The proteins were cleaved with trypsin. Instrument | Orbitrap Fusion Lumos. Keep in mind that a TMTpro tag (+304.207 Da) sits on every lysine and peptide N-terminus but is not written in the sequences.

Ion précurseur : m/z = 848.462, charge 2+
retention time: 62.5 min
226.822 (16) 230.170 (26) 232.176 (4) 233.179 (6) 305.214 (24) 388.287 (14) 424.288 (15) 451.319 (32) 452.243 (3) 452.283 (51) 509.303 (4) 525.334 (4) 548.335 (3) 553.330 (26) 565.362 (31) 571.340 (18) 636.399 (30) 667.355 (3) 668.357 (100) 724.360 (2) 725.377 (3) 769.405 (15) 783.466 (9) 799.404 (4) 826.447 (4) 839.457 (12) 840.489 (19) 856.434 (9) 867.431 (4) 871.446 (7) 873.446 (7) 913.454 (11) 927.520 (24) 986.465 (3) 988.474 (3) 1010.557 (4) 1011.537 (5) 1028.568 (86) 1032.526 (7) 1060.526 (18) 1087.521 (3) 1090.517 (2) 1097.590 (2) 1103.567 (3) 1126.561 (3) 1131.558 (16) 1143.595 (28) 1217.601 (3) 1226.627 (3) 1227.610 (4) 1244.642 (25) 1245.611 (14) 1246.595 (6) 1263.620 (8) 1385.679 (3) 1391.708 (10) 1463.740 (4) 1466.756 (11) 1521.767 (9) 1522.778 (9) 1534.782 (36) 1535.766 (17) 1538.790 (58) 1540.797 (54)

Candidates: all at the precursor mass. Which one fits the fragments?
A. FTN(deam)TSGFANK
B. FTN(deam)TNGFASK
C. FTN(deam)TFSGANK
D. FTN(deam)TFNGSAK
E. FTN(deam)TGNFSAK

Candidate A. Series b and y, matched ions: 18 for A, 11 for B, 14 for C, 11 for D and 11 for E.

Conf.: confident, 99%
Annotation:
* 305.21 = whole tag
* 424.29 = a1
* 451.32 = y1
* 452.28 = b1
* 525.33 = a2
* 548.34 = y2-17
* 553.33 = b2
* 565.36 = y2
* 636.40 = y3
* 668.36 = b3
* 769.41 = b4
* 783.47 = y4
* 839.46 = precursor-18^2
* 840.49 = y5
* 856.43 = b5
* 913.45 = b6
* 927.52 = y6
* 1010.56 = y7-18
* 1011.54 = y7-17
* 1028.57 = y7
* 1032.53 = a7
* 1060.53 = b7
* 1103.57 = a8
* 1126.56 = y8-17
* 1131.56 = b8
* 1143.60 = y8
* 1226.63 = y9-18
* 1244.64 = y9
* 1245.61 = b9